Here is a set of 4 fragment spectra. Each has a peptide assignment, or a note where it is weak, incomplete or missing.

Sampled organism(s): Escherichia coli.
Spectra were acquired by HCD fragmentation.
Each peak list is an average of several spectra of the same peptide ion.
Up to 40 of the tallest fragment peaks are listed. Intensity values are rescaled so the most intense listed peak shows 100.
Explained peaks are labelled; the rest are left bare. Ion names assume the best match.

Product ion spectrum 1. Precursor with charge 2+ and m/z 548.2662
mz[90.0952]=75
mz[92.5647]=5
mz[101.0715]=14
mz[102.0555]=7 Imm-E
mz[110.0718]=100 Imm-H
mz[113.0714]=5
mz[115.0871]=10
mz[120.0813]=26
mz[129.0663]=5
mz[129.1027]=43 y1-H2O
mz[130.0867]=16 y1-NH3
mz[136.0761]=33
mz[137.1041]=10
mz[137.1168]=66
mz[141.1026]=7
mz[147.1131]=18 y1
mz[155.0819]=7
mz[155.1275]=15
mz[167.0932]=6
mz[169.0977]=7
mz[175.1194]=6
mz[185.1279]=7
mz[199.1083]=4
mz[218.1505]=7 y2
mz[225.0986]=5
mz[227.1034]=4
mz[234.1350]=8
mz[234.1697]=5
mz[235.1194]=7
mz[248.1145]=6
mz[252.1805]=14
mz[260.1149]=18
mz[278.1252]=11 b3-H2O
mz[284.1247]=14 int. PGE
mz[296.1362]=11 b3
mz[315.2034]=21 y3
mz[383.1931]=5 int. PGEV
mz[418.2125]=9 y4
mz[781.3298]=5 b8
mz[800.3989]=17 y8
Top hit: ASHPGEVCPAK
Confidence: 99%
Competing matches: none
Backbone bonds with an ion: 5 of 10

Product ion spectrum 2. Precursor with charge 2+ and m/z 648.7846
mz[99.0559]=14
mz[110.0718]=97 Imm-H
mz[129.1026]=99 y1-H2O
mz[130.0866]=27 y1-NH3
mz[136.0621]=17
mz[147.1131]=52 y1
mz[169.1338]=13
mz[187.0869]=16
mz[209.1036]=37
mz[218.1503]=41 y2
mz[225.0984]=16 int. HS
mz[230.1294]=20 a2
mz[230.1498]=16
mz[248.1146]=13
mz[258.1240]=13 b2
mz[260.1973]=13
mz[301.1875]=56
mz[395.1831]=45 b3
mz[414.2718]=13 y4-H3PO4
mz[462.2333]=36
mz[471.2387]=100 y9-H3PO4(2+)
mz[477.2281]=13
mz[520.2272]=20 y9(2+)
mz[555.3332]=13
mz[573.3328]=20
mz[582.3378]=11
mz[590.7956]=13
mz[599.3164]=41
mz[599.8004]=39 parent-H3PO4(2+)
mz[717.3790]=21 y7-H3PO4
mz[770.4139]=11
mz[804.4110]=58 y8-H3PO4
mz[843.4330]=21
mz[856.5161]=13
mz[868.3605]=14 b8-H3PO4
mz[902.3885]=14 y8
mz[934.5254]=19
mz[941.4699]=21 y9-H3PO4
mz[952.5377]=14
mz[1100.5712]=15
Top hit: AWHSSSET(+79.97)IAK
Confidence: 75%
Competing matches: AWHSSS(+79.97)ETIAK (10%); AWHSS(+79.97)SETIAK (10%)
The fragments leave the site open.

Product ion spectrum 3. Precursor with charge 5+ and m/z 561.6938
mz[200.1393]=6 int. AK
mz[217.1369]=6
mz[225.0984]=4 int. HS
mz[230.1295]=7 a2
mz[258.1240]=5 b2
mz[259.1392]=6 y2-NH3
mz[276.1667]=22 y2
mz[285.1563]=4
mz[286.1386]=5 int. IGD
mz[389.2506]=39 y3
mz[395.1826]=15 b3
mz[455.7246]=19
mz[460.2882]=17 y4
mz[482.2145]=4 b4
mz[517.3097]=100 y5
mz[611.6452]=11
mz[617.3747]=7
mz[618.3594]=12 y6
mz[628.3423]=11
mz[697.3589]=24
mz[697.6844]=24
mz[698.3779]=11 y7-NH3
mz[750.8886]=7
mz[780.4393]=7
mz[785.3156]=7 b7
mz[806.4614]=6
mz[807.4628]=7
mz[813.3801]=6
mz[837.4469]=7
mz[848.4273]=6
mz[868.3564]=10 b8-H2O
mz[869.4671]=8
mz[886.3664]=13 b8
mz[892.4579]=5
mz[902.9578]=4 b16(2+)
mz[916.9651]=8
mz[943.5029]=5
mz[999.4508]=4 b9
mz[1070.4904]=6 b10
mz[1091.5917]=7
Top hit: AWHSSSETIAKIKYAMIGDPTGALTR
Confidence: 99%
Competing matches: none
Backbone bonds with an ion: 13 of 25

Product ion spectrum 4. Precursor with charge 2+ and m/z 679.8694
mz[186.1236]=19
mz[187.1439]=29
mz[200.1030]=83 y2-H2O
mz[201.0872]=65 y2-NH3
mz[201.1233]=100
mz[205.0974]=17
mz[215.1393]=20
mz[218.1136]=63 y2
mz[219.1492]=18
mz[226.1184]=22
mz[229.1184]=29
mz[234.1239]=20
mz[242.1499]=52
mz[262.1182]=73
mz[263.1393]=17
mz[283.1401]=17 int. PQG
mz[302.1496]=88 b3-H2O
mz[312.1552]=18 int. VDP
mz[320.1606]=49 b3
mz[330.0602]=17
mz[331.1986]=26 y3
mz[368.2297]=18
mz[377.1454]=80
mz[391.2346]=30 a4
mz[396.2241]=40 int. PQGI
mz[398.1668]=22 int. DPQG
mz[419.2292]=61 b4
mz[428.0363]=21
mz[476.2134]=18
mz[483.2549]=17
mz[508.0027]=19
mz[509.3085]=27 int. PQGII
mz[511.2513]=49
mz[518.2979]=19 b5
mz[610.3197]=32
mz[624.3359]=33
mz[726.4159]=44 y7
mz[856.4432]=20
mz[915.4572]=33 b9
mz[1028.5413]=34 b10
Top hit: ATFVVDPQGIIQA
Confidence: 99%
Competing matches: none
Backbone bonds with an ion: 7 of 12